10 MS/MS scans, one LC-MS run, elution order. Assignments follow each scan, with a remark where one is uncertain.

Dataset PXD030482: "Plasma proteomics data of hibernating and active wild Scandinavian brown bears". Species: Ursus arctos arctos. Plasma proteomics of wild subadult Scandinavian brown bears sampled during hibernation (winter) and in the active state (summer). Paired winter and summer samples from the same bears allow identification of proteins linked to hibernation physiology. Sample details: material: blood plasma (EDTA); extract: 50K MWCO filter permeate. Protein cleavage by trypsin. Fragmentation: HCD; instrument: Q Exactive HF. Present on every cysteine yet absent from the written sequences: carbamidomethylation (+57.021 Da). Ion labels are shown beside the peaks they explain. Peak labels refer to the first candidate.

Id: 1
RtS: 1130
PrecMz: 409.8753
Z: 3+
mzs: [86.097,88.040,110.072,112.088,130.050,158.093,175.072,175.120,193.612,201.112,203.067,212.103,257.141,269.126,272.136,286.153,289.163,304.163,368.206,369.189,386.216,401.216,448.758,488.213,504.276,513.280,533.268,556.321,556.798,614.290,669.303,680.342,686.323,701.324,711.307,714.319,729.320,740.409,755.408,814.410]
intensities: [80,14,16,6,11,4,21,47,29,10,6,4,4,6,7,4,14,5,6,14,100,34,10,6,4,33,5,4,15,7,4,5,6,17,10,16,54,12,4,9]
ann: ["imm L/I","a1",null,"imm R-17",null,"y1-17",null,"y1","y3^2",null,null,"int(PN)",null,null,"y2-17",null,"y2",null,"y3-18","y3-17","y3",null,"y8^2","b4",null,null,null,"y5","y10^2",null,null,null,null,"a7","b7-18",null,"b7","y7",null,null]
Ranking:
  DTDRPSGIPNR: more likely than not

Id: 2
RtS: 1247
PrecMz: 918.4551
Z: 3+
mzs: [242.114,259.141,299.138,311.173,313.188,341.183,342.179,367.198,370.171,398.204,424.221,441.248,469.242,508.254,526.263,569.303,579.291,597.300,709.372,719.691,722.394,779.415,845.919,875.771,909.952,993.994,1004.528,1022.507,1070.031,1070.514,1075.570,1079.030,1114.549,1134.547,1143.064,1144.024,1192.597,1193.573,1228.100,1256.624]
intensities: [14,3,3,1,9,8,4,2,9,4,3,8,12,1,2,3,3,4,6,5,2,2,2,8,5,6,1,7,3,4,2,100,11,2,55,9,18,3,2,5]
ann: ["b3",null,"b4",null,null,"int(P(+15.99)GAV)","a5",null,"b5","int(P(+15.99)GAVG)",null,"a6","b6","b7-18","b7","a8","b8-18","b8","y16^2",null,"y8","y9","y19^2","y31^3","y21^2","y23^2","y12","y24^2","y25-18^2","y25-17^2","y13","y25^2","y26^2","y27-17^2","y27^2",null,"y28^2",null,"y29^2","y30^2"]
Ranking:
  GAP(+15.99)GAVGAP(+15.99)GPAGATGDRGEAGPAGPAGPAGPR: about even

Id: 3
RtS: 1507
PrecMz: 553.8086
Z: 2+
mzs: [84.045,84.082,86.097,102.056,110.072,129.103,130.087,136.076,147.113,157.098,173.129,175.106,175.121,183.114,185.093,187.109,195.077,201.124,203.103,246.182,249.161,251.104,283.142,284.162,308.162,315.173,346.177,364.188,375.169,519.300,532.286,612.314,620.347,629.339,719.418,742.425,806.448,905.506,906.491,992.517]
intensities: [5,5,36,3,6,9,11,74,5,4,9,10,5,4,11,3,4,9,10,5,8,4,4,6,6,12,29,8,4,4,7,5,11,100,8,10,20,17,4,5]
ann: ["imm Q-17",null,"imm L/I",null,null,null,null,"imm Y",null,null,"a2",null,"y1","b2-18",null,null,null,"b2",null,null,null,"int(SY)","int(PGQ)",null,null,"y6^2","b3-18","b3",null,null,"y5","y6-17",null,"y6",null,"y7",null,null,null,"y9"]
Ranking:
  LSYLPGQTAR selected as M+1: almost certain

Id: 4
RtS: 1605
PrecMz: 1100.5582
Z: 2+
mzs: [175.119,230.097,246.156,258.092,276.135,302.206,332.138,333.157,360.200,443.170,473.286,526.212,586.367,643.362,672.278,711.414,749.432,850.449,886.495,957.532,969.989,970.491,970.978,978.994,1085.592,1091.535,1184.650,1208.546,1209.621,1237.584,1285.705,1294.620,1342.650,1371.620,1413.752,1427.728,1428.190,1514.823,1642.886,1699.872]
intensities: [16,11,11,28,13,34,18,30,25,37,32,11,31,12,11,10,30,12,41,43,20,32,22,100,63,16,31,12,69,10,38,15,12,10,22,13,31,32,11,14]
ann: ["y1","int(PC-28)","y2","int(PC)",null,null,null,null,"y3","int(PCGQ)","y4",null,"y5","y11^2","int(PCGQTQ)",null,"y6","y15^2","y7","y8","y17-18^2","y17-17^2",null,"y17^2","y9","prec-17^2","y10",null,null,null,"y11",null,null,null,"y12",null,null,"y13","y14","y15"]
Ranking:
  ELPCGQTQTVQAHYILNAR selected as M+1: almost certain

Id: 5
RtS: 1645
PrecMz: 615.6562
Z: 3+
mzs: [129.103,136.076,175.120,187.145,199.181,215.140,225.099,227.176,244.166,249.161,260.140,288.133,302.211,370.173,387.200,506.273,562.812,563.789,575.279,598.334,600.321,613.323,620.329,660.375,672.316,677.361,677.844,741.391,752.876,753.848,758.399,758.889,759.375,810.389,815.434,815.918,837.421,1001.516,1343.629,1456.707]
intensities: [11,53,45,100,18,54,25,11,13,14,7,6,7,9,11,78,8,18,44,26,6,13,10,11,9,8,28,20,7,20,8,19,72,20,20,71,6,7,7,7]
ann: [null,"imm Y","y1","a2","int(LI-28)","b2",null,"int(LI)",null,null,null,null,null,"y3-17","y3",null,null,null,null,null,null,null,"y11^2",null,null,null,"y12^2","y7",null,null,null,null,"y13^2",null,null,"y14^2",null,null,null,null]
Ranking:
  TLIYDVNT(+27.99)RPSGIPDR: less likely

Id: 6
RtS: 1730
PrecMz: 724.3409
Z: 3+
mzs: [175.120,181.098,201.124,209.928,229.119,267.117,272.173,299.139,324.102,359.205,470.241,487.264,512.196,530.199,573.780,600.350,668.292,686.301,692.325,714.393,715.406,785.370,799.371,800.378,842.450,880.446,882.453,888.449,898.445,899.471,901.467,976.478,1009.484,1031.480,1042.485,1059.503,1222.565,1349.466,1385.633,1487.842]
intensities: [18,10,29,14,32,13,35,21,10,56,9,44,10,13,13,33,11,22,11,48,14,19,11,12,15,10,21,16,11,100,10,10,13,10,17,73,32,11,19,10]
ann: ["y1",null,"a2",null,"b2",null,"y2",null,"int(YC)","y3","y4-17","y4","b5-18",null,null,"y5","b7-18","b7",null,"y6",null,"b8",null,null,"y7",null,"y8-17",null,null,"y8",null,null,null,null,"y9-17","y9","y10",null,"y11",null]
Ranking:
  VEADDVGVYYCGQNLQSPR selected as M+1: almost certain

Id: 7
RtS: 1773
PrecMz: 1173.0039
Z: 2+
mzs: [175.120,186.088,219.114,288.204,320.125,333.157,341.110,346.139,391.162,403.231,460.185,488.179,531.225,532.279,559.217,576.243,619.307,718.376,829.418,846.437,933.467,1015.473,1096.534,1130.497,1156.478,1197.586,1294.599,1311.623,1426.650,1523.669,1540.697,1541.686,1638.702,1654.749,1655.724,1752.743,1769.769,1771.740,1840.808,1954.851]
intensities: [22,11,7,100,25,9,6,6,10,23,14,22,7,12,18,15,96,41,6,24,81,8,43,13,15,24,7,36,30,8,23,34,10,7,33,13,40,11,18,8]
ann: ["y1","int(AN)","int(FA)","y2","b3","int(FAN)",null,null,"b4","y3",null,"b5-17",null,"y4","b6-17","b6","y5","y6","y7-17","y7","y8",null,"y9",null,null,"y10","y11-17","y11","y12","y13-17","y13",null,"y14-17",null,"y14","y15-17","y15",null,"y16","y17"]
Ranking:
  GDFANANN(+0.98)NDNTYSQVSEDLR: more likely than not
  GDFANANNN(+0.98)DNTYSQVSEDLR: less likely

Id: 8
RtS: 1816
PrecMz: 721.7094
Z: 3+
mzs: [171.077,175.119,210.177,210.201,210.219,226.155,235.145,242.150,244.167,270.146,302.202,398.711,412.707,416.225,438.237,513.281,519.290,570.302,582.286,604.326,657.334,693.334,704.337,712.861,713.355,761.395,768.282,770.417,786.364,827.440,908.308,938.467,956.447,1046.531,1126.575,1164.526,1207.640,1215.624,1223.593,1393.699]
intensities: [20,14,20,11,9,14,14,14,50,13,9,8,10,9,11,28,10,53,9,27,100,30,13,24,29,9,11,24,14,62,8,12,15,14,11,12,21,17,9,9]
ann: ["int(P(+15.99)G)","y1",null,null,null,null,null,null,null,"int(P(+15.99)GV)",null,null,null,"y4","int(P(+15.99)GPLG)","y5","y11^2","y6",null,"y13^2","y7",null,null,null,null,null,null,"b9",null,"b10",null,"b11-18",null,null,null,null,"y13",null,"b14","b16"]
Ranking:
  GLP(+15.99)GVSGSVGEP(+15.99)GPLGISGPP(+15.99)GAR: less likely

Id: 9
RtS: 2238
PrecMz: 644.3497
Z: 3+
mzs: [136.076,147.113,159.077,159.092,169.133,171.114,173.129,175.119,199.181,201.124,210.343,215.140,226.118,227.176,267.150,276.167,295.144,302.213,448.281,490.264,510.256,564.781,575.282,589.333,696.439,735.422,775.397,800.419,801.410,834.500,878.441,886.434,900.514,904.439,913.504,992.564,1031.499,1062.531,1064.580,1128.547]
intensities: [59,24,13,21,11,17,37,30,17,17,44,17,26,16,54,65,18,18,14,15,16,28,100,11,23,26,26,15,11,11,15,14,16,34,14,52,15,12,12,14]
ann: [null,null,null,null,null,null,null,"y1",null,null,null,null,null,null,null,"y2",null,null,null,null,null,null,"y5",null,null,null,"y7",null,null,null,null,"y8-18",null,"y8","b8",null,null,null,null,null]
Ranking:
  TNNKITQLLESLPSDTR selected as M+1: highly likely

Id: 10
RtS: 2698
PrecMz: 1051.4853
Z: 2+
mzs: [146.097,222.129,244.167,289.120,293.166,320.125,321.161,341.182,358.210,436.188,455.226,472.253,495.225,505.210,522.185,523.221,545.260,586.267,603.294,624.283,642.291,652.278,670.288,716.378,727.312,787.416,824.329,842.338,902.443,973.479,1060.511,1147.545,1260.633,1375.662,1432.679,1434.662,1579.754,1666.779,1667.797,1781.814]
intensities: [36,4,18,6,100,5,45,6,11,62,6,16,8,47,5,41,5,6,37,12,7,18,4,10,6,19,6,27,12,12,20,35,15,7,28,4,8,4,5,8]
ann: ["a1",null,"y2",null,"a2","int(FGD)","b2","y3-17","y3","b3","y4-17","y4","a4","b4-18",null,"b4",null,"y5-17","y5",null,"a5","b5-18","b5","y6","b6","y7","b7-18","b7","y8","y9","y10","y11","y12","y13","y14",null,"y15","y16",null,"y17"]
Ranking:
  (+26.02)-FFDSFGDLSSADAIMNNPK: highly likely